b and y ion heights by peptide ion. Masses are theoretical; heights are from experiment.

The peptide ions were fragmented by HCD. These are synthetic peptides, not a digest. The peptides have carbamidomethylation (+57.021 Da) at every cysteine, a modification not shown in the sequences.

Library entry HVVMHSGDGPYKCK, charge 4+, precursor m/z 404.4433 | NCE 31
147.113 10 y1
218.123 2 y3++
237.135 37 b2
299.655 1 y4++
302.655 19 b5++
307.143 60 y2
336.203 44 b3
346.171 11 b6++
348.181 14 y5++
374.682 7 b7++
376.692 50 y6++
383.510 8 y10+++
427.190 3 y11+++
432.195 40 b8++
434.205 6 y7++
435.238 31 y3
460.213 4 y12+++
460.706 100 b9++
462.716 11 y8++
467.243 37 b4
490.220 3 b13+++
493.236 2 y13+++
506.232 29 y9++
509.232 5 b10++
574.761 13 y10++
590.764 1 b11++
598.302 30 y4
604.302 5 b5
640.282 4 y11++
689.816 2 y12++
695.354 8 y5
752.376 10 y6
867.403 2 y7
920.404 3 b9
924.424 3 y8
1011.456 4 y9

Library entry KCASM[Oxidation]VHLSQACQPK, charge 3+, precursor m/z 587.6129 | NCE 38
147.113 24 y1
224.105 5 b4++
244.166 100 y2
289.133 11 b2
372.224 10 y3
415.686 15 b7++
515.744 8 b9++
532.255 16 y4
534.766 13 y9++
579.773 6 b10++
584.301 8 y10++
594.237 6 b5
603.292 18 y5
615.292 10 b11++
693.306 18 b6
695.307 5 b12++
731.350 11 y6
736.853 5 y13++
816.868 5 y14++
818.383 58 y7
830.365 6 b7
931.467 32 y8
1030.481 3 b9
1068.526 19 y9
1167.594 5 y10

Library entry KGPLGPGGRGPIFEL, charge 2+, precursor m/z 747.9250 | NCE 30
132.102 3 y1
186.124 10 b2
261.145 4 y2
396.261 23 b4
408.213 7 y3
453.282 27 b5
487.780 4 b11++
544.322 31 b12++
550.298 8 y11++
606.840 3 y12++
607.356 5 b7
617.856 34 b13++
618.350 23 y5
655.367 47 y13++
664.378 2 b8
675.371 5 y6
682.378 76 b14++
683.878 33 y14++
820.479 8 b9
831.472 2 y7
888.494 7 y8
945.515 6 y9
1042.568 90 y10
1087.637 6 b12
1099.589 100 y11
1212.674 16 y12
1234.705 2 b13
1309.726 8 y13
1366.748 23 y14

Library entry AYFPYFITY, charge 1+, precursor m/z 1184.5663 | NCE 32
182.081 12 y1
235.108 67 b2
283.129 65 y2
382.176 78 b3
479.229 100 b4
642.292 78 b5
789.361 58 b6
803.397 37 y6
950.466 16 y7